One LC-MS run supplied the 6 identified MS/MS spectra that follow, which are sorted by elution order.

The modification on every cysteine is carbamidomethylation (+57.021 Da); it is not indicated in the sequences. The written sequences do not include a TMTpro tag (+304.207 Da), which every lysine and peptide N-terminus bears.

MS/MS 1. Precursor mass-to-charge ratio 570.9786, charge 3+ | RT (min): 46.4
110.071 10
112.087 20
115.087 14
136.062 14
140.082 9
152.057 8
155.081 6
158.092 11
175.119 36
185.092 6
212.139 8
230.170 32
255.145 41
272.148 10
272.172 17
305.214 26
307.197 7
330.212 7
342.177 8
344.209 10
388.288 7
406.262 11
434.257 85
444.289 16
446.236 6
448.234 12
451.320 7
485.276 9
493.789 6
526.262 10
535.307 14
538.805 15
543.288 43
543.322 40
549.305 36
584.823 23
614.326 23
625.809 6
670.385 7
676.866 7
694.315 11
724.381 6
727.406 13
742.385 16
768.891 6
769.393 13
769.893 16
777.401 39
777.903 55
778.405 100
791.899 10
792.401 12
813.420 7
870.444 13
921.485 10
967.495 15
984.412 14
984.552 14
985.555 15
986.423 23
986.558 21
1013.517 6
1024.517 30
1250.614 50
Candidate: RPEGPGAQAPSSPR
How sure: 99%
Other possibilities: none
Protein: Alpha-taxilin (TXLNA, P40222); Residues: 504-517
Peak labels:
110.071 10 ?
112.087 20 R-NH3 immonium
115.087 14 ?
136.062 14 ?
140.082 9 ?
152.057 8 ?
155.081 6 ?
158.092 11 y1-NH3
175.119 36 y1
185.092 6 ?
212.139 8 ?
230.170 32 ?
255.145 41 y2-NH3
272.148 10 y5++
272.172 17 y2
305.214 26 cleaved tag
307.197 7 ?
330.212 7 ?
342.177 8 y3-NH3
344.209 10 b3++
388.288 7 ?
406.262 11 ?
434.257 85 ?
444.289 16 ?
446.236 6 y4
448.234 12 ?
451.320 7 ?
485.276 9 b7++
493.789 6 ?
526.262 10 y5-NH3
535.307 14 ?
538.805 15 ?
543.288 43 y5
543.322 40 ?
549.305 36 b8++
584.823 23 b9++
614.326 23 y6
625.809 6 y13++
670.385 7 b3-NH3
676.866 7 b11++
694.315 11 ?
724.381 6 y7-H2O
727.406 13 b4-NH3
742.385 16 y7
768.891 6 ?
769.393 13 ?
769.893 16 ?
777.401 39 ?
777.903 55 ?
778.405 100 ?
791.899 10 ?
792.401 12 ?
813.420 7 y8
870.444 13 y9
921.485 10 ?
967.495 15 y10
984.412 14 ?
984.552 14 ?
985.555 15 ?
986.423 23 ?
986.558 21 ?
1013.517 6 ?
1024.517 30 y11
1250.614 50 y13

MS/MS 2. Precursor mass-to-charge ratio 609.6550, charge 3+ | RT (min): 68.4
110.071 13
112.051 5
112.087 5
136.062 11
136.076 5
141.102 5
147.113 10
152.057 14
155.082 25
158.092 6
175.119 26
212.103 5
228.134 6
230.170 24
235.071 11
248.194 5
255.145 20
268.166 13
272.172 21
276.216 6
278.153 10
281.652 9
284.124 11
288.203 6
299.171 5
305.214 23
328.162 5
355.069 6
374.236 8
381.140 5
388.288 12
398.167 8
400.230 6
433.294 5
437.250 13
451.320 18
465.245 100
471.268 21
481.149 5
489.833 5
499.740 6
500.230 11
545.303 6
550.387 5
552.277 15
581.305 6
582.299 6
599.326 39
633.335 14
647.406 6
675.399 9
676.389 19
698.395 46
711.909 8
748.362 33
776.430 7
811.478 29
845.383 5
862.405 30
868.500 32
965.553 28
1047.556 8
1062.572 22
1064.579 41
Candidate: CPADNPGLVQAQPR
How sure: 99%
Other possibilities: none
Protein: Tensin-3 (TNS3, Q68CZ2); Residues: 615-628
Peak labels:
110.071 13 ?
112.051 5 ?
112.087 5 R-NH3 immonium
136.062 11 ?
136.076 5 ?
141.102 5 ?
147.113 10 ?
152.057 14 ?
155.082 25 PG internal
158.092 6 y1-NH3
175.119 26 y1
212.103 5 NP internal
228.134 6 VQ internal
230.170 24 ?
235.071 11 ?
248.194 5 ?
255.145 20 y2-NH3
268.166 13 PGL internal
272.172 21 y2
276.216 6 ?
278.153 10 ?
281.652 9 ?
284.124 11 PAD internal
288.203 6 ?
299.171 5 VQA internal
305.214 23 cleaved tag
328.162 5 QAQ internal
355.069 6 ?
374.236 8 ?
381.140 5 ?
388.288 12 ?
398.167 8 PADN internal
400.230 6 y3
433.294 5 ?
437.250 13 a1
451.320 18 ?
465.245 100 b1
471.268 21 y4
481.149 5 ?
489.833 5 ?
499.740 6 ?
500.230 11 ?
545.303 6 ?
550.387 5 ?
552.277 15 ?
581.305 6 ?
582.299 6 y5-NH3
599.326 39 y5
633.335 14 b3
647.406 6 ?
675.399 9 ?
676.389 19 ?
698.395 46 y6
711.909 8 ?
748.362 33 b4
776.430 7 ?
811.478 29 y7
845.383 5 b5-NH3
862.405 30 b5
868.500 32 y8
965.553 28 y9
1047.556 8 ?
1062.572 22 y10-NH3
1064.579 41 ?

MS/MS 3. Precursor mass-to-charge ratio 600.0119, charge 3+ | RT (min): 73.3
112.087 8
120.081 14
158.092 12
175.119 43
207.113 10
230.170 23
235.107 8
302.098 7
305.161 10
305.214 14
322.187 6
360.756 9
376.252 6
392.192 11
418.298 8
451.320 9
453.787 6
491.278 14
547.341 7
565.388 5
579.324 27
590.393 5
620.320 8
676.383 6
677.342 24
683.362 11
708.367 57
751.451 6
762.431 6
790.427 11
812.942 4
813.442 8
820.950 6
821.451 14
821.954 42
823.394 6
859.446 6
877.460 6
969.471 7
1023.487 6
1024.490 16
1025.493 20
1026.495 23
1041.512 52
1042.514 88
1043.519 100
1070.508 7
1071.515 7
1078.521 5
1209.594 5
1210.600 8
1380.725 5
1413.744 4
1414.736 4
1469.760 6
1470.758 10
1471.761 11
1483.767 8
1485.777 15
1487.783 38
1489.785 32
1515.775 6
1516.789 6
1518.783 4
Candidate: LEESEGELRK
How sure: 90%
Other possibilities: none
Protein: Cingulin-like protein 1 (CGNL1, Q0VF96); Residues: 672-681
Peak labels:
112.087 8 R-NH3 immonium
120.081 14 ?
158.092 12 ?
175.119 43 ?
207.113 10 ?
230.170 23 ?
235.107 8 ?
302.098 7 ?
305.161 10 ?
305.214 14 cleaved tag
322.187 6 ?
360.756 9 y3++
376.252 6 ?
392.192 11 ?
418.298 8 b1
451.320 9 y1
453.787 6 y5++
491.278 14 ?
547.341 7 b2
565.388 5 ?
579.324 27 ?
590.393 5 y2-NH3
620.320 8 ?
676.383 6 b3
677.342 24 ?
683.362 11 ?
708.367 57 ?
751.451 6 ?
762.431 6 ?
790.427 11 ?
812.942 4 ?
813.442 8 ?
820.950 6 ?
821.451 14 ?
821.954 42 ?
823.394 6 ?
859.446 6 ?
877.460 6 ?
969.471 7 ?
1023.487 6 ?
1024.490 16 ?
1025.493 20 ?
1026.495 23 ?
1041.512 52 ?
1042.514 88 ?
1043.519 100 ?
1070.508 7 ?
1071.515 7 ?
1078.521 5 b7
1209.594 5 ?
1210.600 8 ?
1380.725 5 y9
1413.744 4 ?
1414.736 4 ?
1469.760 6 ?
1470.758 10 ?
1471.761 11 ?
1483.767 8 ?
1485.777 15 ?
1487.783 38 ?
1489.785 32 ?
1515.775 6 ?
1516.789 6 ?
1518.783 4 ?
Probably co-isolated: ADEGISFR [z=2] - 175.119 y1 | 322.187 y2 | 491.278 b2 | 579.324 y5 | 620.320 b3 | 677.342 b4 | 708.367 y6 | 790.427 b5 | 823.394 y7 | 877.460 b6

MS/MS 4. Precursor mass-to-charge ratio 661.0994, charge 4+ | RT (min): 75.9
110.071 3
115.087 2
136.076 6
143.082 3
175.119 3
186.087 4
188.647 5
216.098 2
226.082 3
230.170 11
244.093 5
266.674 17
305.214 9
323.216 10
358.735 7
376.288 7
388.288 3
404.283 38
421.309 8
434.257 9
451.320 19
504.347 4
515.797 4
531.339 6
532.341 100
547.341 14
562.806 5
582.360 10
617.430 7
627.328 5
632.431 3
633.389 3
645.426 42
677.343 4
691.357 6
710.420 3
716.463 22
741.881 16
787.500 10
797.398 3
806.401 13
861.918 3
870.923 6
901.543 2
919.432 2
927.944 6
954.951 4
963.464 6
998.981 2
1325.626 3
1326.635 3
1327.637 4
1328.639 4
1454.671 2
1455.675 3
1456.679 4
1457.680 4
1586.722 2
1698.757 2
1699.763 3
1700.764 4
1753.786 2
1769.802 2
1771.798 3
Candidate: VQIAANEETQEREEQMK
How sure: 99%
Other possibilities: none
Protein: Nuclear autoantigenic sperm protein (NASP, P49321); Residues: 456-472
Peak labels:
110.071 3 ?
115.087 2 AA-CO internal
136.076 6 ?
143.082 3 AA internal
175.119 3 ?
186.087 4 AN internal
188.647 5 ?
216.098 2 NE-CO internal
226.082 3 NE-H2O internal
230.170 11 ?
244.093 5 NE internal
266.674 17 ?
305.214 9 cleaved tag
323.216 10 ?
358.735 7 ?
376.288 7 a1
388.288 3 ?
404.283 38 b1
421.309 8 ?
434.257 9 ?
451.320 19 y1
504.347 4 a2
515.797 4 ?
531.339 6 ?
532.341 100 b2
547.341 14 ?
562.806 5 y6++
582.360 10 y2
617.430 7 a3
627.328 5 y7++
632.431 3 ?
633.389 3 ?
645.426 42 b3
677.343 4 ?
691.357 6 y8++
710.420 3 y3
716.463 22 b4
741.881 16 y9++
787.500 10 b5
797.398 3 y10-H2O++
806.401 13 y10++
861.918 3 y11-H2O++
870.923 6 y11++
901.543 2 b6
919.432 2 y12-NH3++
927.944 6 y12++
954.951 4 y13-NH3++
963.464 6 y13++
998.981 2 y14++
1325.626 3 ?
1326.635 3 ?
1327.637 4 ?
1328.639 4 ?
1454.671 2 ?
1455.675 3 ?
1456.679 4 ?
1457.680 4 ?
1586.722 2 ?
1698.757 2 ?
1699.763 3 ?
1700.764 4 ?
1753.786 2 ?
1769.802 2 ?
1771.798 3 ?

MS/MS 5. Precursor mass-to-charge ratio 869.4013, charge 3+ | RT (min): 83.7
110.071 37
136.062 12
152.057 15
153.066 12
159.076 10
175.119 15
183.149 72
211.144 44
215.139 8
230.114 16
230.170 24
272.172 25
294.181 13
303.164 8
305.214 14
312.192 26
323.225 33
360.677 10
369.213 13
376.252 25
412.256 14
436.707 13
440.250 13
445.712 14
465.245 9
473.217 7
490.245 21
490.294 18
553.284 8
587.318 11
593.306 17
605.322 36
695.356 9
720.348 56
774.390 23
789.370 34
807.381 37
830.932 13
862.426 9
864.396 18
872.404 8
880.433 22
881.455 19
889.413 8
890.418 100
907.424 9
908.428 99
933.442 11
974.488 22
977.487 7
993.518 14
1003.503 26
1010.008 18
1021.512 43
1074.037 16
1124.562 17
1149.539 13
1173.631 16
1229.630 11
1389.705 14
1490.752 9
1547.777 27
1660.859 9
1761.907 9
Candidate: CQPNEHNCLGTELCVPMSR
How sure: 90%
Other possibilities: none
Protein: Prolow-density lipoprotein receptor-related protein 1 (LRP1, Q07954); Residues: 72-90
Peak labels:
110.071 37 H immonium
136.062 12 ?
152.057 15 ?
153.066 12 ?
159.076 10 ?
175.119 15 y1
183.149 72 ?
211.144 44 ?
215.139 8 ?
230.114 16 ?
230.170 24 ?
272.172 25 ?
294.181 13 ?
303.164 8 ?
305.214 14 cleaved tag
312.192 26 ?
323.225 33 ?
360.677 10 ?
369.213 13 ?
376.252 25 ?
412.256 14 ?
436.707 13 ?
440.250 13 ?
445.712 14 ?
465.245 9 b1
473.217 7 y4-NH3
490.245 21 y4
490.294 18 ?
553.284 8 ?
587.318 11 ?
593.306 17 b2
605.322 36 ?
695.356 9 ?
720.348 56 ?
774.390 23 ?
789.370 34 ?
807.381 37 ?
830.932 13 ?
862.426 9 y7
864.396 18 ?
872.404 8 ?
880.433 22 ?
881.455 19 ?
889.413 8 ?
890.418 100 ?
907.424 9 ?
908.428 99 ?
933.442 11 b5
974.488 22 ?
977.487 7 ?
993.518 14 ?
1003.503 26 ?
1010.008 18 ?
1021.512 43 ?
1074.037 16 ?
1124.562 17 ?
1149.539 13 y10
1173.631 16 ?
1229.630 11 ?
1389.705 14 ?
1490.752 9 ?
1547.777 27 ?
1660.859 9 ?
1761.907 9 ?

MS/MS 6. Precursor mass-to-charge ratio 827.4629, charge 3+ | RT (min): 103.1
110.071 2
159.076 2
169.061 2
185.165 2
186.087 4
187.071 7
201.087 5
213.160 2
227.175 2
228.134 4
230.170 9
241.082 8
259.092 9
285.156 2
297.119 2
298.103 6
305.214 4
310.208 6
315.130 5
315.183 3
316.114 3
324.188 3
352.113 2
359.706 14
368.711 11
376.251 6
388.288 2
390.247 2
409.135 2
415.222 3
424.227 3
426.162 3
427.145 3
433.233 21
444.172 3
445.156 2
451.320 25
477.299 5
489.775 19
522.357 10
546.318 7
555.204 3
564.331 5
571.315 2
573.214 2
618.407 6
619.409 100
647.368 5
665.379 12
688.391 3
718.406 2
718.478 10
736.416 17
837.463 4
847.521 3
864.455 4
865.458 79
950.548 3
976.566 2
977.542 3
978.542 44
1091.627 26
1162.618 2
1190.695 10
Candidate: ATSTAELLVQGEEEVPAK
How sure: 99%
Other possibilities: none
Protein: Titin (TTN, Q8WZ42); Residues: 185-202
Peak labels:
110.071 2 ?
159.076 2 GE-CO internal
169.061 2 GE-H2O internal
185.165 2 LV-CO internal
186.087 4 QG internal
187.071 7 GE internal
201.087 5 AE internal
213.160 2 LV internal
227.175 2 LL internal
228.134 4 VQ internal
230.170 9 ?
241.082 8 EE-H2O internal
259.092 9 EE internal
285.156 2 VQG internal
297.119 2 QGE-H2O internal
298.103 6 GEE-H2O internal
305.214 4 cleaved tag
310.208 6 y3++
315.130 5 QGE internal
315.183 3 ?
316.114 3 GEE internal
324.188 3 ?
352.113 2 ?
359.706 14 ?
368.711 11 ?
376.251 6 b1
388.288 2 ?
390.247 2 ?
409.135 2 ?
415.222 3 TAEL internal
424.227 3 ?
426.162 3 ?
427.145 3 ?
433.233 21 ?
444.172 3 QGEE internal
445.156 2 GEEE internal
451.320 25 y1
477.299 5 b2
489.775 19 ?
522.357 10 y2
546.318 7 b3-H2O
555.204 3 ?
564.331 5 b3
571.315 2 ?
573.214 2 ?
618.407 6 ?
619.409 100 y3
647.368 5 b4-H2O
665.379 12 b4
688.391 3 ?
718.406 2 b5-H2O
718.478 10 y4
736.416 17 b5
837.463 4 a6
847.521 3 y5
864.455 4 ?
865.458 79 b6
950.548 3 a7
976.566 2 y6
977.542 3 ?
978.542 44 b7
1091.627 26 b8
1162.618 2 y8
1190.695 10 b9

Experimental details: The sample is from Homo sapiens. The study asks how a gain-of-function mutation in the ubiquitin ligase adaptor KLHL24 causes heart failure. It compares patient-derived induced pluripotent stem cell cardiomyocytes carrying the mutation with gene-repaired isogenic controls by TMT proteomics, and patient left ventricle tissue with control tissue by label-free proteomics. Digestion of the proteins employed trypsin. Data were collected with HCD fragmentation on Orbitrap Exploris 480.